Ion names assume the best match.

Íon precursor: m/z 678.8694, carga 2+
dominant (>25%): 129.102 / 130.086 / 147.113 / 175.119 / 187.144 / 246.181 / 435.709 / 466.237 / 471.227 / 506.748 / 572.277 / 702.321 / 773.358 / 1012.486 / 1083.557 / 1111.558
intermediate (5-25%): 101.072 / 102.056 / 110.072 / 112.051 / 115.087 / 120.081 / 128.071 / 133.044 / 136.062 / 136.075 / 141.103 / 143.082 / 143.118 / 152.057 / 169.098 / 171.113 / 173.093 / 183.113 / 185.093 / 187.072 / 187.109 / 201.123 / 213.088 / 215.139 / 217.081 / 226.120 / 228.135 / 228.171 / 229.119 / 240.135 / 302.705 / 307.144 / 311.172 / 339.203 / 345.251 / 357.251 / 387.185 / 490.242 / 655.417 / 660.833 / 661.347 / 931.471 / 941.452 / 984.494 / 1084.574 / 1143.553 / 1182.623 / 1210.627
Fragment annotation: {"y1": 147.11, "y2": 246.18, "y3": 345.25, "y7": 655.42, "b4": 490.24, "b6": 702.32, "b7": 773.36, "b7 2+": 387.19, "b8 2+": 435.71, "b9": 941.45, "b9 2+": 471.23, "b10": 1012.49, "b10 2+": 506.75, "b11": 1111.56, "b12": 1210.63, "y1-H2O": 129.10, "y1-NH3": 130.09, "y2-H2O": 228.17, "a10": 984.49, "a11": 1083.56, "a12": 1182.62, "internal AA-CO": 115.09, "internal AP-CO": 141.10, "internal AA": 143.08, "internal AV-CO": 143.12, "internal AP": 169.10, "internal AV": 171.11, "internal PD-CO": 185.09, "internal GE": 187.07, "internal PD": 213.09, "internal APA": 240.14, "internal APAA": 311.17, "internal PAAV": 339.20, "imm(E)": 102.06, "imm(F)": 120.08}
Candidate peptides:
1. FRGEPDAPAAVVK [confident, 98%]
Modified residues: none; Calculated mass: 1355.7197 Da; Explained intensity: 66%; Bonds covered: 8 of 12; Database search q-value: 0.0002; Organism: Caenorhabditis elegans; Measured neutral mass: 1355.724 Da

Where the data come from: The study's record names Caenorhabditis elegans and Homo sapiens. The digestion used trypsin. These are HCD spectra acquired on Q Exactive HF.